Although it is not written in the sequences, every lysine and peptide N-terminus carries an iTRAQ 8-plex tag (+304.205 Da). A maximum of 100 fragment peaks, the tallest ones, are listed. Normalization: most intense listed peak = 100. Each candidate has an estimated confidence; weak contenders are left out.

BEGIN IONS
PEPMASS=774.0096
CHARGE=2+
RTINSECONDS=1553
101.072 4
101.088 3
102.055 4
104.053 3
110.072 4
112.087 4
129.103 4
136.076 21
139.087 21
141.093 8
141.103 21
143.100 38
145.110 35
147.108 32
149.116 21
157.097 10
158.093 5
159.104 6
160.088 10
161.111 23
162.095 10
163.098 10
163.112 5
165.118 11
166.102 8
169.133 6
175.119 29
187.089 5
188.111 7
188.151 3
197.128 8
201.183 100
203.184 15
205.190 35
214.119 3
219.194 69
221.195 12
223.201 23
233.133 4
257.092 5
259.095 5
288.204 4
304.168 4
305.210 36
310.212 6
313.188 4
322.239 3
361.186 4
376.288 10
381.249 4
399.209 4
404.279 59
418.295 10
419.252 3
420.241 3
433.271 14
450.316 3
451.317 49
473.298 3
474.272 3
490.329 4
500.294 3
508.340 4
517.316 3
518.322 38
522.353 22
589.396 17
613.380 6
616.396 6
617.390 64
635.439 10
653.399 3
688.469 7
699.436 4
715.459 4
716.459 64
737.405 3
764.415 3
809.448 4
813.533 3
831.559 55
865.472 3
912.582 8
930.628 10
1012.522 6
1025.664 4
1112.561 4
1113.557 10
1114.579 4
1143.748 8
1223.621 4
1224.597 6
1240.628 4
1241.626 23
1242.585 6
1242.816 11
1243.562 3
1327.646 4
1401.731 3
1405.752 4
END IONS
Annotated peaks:
* 451.317 = y1 +K
* 522.353 = y2 +A
* 635.439 = y3 +I
* 831.559 = y5 +PV
* 930.628 = y6 +V
* 1143.748 = y8 +NV
* 404.279 = b1 +V
* 518.322 = b2 +N
* 617.390 = b3 +V
* 716.459 = b4 +V
* 912.582 = b6 +PV
* 1025.664 = b7 +I
* 699.436 = b4-NH3
* 376.288 = a1
* 490.329 = a2
* 589.396 = a3
* 688.469 = a4
* 310.212 = int. PVI
* 313.188 = int. NVV
* 381.249 = int. PVIA
* 305.210 = intact tag
Proposed peptide: VNVVPVIAK [very strong]
PTMs: only the fixed ones
Formula: C58[13C]14H127N17[15N]2O17
Calculated mass: 1546.0068 Da
Share of listed intensity explained: 36%
Cleavages seen: 7 of 8
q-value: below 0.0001
Stretches of unproven order: P5-V6

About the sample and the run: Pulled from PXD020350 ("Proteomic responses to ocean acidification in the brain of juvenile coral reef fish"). Species of origin: Acanthochromis polyacanthus. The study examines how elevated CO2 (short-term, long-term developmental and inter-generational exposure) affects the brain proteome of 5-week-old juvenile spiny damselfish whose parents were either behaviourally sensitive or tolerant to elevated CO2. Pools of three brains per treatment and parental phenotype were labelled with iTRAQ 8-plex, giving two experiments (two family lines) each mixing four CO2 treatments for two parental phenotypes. The sample: material: whole brain; time: juvenile, 5 weeks old; extract: protein, tryptic peptides, SCX fractionated; mixed channels: control and elevated CO2 (short-term, long-term, inter-generational) for sensitive and tolerant parental phenotypes. Cleaved with trypsin. Spectrometer: Q Exactive HF.